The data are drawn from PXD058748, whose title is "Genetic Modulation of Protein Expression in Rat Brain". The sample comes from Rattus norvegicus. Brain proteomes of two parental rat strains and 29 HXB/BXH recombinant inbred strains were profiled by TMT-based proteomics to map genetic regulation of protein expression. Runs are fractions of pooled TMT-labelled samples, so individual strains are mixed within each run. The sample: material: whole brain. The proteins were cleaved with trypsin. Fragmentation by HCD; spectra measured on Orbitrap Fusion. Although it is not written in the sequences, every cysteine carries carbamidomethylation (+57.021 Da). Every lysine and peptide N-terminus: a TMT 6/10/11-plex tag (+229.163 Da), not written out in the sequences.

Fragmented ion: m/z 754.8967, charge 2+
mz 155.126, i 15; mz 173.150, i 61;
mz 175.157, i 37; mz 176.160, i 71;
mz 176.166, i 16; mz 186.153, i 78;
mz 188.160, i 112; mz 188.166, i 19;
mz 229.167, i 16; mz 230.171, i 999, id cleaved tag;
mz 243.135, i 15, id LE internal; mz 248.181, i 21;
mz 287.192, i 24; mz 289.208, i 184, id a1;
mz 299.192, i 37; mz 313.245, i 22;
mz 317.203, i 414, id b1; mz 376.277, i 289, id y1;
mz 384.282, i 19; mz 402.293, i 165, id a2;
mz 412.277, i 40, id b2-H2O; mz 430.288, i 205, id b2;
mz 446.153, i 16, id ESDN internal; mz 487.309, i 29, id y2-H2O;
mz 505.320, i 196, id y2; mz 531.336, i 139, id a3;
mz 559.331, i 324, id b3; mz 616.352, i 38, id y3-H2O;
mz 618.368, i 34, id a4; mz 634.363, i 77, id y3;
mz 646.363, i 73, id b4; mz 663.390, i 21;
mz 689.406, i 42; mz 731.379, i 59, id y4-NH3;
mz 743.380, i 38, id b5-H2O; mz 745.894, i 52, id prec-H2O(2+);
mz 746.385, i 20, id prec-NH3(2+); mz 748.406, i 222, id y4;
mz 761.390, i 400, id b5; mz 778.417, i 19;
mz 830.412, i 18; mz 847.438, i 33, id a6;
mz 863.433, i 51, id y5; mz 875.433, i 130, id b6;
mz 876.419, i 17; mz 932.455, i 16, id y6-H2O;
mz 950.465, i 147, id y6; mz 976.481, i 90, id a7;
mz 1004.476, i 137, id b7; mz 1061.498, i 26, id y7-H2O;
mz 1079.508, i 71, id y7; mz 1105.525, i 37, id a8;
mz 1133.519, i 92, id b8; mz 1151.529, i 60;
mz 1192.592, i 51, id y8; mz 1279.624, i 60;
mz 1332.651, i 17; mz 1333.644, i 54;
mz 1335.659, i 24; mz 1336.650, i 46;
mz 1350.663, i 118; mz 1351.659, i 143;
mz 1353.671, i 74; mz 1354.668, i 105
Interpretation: SLESDNEEK (prob. 0.99)
Modified residues: only the fixed ones | Error: +1.1 ppm | Explained intensity: 78% | Backbone bonds with an ion: 8 of 8 | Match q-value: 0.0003 | From protein: Neural cell adhesion molecule L1 (L1cam, Q05695) | Precursor neutral mass: 1507.779 Da | Order taken from the database: none